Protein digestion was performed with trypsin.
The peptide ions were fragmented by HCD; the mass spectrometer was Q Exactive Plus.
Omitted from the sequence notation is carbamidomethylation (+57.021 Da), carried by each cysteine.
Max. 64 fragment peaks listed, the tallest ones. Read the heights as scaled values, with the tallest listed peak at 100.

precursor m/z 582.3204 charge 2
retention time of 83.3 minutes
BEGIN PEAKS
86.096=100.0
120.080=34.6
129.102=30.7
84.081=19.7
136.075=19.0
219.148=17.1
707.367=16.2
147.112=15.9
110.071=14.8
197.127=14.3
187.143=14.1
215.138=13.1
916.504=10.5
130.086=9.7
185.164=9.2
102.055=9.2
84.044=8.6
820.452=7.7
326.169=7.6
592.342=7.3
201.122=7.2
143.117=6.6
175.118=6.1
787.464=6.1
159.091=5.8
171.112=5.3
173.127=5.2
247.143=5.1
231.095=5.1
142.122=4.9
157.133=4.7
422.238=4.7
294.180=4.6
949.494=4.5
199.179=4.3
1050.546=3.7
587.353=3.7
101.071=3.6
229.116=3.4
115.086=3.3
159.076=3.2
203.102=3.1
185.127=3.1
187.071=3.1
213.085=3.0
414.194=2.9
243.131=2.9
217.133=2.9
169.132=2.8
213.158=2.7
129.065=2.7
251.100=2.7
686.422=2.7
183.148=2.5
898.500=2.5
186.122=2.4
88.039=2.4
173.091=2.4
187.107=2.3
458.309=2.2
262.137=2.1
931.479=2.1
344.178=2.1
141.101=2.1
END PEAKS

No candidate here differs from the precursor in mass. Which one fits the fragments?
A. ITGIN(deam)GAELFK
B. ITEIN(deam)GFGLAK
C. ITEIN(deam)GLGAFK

C, sequence ITEIN(deam)GLGAFK.

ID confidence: very strong, 99%
Annotated peaks: 84.044: imm. E-18; 84.081: imm. K-17; 86.096: imm. L/I; 101.071: int. GA-28; 102.055: imm. E; 120.080: imm. F; 129.065: int. GA; 129.102: y1-18; 130.086: y1-17; 143.117: int. GL-28; 147.112: y1; 171.112: int. GL; 187.143: a2; 197.127: b2-18; 201.122: int. IN(deam)-28; 203.102: int. TE-28; 213.085: int. TE-18; 215.138: b2; 229.116: int. IN(deam); 231.095: int. TE; 243.131: int. EI; 294.180: y2; 326.169: b3-18; 344.178: b3; 422.238: y4; 592.342: y6; 707.367: y7; 820.452: y8; 931.479: y9-18; 949.494: y9; 1050.546: y10